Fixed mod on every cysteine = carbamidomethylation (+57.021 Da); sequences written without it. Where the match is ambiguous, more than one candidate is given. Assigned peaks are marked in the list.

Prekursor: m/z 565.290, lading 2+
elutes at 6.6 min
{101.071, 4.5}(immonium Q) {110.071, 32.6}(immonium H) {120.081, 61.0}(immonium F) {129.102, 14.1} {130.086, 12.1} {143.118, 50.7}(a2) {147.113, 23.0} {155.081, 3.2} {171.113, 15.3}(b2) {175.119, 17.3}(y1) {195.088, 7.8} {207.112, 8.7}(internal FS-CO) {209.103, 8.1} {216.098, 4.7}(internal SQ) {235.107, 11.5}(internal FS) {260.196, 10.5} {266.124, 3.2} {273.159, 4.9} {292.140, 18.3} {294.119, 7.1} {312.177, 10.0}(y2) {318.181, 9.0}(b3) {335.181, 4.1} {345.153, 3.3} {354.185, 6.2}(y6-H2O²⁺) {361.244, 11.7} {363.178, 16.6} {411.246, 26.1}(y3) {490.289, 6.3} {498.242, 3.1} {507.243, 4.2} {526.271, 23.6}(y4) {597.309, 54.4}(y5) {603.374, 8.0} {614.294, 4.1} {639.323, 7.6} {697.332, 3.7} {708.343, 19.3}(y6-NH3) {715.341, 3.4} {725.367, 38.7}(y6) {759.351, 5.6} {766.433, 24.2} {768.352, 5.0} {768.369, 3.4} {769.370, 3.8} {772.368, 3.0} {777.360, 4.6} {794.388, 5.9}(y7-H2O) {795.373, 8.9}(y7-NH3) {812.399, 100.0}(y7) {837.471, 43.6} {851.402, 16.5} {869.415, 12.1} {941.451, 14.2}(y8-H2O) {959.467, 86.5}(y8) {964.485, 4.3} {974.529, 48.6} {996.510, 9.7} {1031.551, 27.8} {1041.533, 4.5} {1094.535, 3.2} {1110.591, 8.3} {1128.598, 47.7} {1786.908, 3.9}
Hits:
* GIFSQADVHR | firm, 99%
PTMs: none; Chemical formula: C49H76N16O15; Matched intensity: 57%; Measured neutral mass: 1128.565 Da; Order not shown by the fragments: G1-I2

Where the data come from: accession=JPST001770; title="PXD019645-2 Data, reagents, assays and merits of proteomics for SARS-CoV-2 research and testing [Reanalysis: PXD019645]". For digestion, trypsin was used. Spectra from Orbitrap Fusion Lumos.